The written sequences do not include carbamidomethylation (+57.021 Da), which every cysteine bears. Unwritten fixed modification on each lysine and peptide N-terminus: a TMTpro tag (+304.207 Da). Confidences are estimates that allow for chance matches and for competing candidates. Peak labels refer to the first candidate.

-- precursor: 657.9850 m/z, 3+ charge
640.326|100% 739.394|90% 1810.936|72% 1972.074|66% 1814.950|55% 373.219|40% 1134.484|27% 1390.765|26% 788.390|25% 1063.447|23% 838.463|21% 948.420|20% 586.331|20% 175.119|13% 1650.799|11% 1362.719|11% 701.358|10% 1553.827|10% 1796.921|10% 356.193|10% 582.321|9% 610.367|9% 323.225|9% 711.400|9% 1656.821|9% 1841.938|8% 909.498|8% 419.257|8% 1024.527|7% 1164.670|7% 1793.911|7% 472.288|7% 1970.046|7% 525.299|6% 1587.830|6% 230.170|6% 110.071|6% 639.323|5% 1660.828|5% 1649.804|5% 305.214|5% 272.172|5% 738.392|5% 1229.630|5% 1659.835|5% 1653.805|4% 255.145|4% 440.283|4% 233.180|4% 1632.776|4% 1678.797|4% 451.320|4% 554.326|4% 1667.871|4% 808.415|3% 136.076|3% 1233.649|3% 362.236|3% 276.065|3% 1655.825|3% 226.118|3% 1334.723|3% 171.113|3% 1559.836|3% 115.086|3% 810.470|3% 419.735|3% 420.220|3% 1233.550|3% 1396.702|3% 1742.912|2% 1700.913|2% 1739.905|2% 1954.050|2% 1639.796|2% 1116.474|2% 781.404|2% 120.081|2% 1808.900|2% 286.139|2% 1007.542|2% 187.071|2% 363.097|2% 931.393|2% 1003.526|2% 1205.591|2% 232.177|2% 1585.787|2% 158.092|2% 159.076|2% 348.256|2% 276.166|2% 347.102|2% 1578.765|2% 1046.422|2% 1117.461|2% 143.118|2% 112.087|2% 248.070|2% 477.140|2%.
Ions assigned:
112.087 immonium R-17
136.076 immonium Y
143.118 internal VA-28
158.092 y1-17
159.076 internal AD-28
171.113 internal VA
175.119 y1
187.071 internal AD
248.070 internal CS
276.065 internal DC
276.166 y2
286.139 internal VAD
305.214 whole tag
347.102 internal ADC
356.193 y3-17
362.236 b1
363.097 internal DCS
373.219 y3
472.288 y4
477.140 internal CSDN
525.299 b2
586.331 y5
640.326 b3
701.358 y6
711.400 a4
739.394 b4
788.390 y7
810.470 a5
838.463 b5
909.498 b6
931.393 y8-17
948.420 y8
1024.527 b7
1046.422 y9-17
1063.447 y9
1116.474 y10-18
1117.461 y10-17
1134.484 y10
1233.550 y11
Likeliest peptide: GYDVVADCSDNVPTR
Confidence: near certain
Could also be: nothing close
Modified residues: only the fixed ones; Formula: C76[13C]7H131N21[15N]2O30S; Precursor error: +0.2 ppm; Explained intensity: 50%; Neutral mass: 1970.933 Da

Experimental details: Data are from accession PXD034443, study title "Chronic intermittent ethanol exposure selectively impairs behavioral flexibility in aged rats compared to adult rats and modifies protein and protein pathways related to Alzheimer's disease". The analysed material came from Rattus norvegicus. The sample: material: hippocampus; time: aged (70 weeks old at start); tmt mix: ethanol gavage and water gavage rats; fraction: 11. Digested with trypsin. Spectra from Q Exactive HF.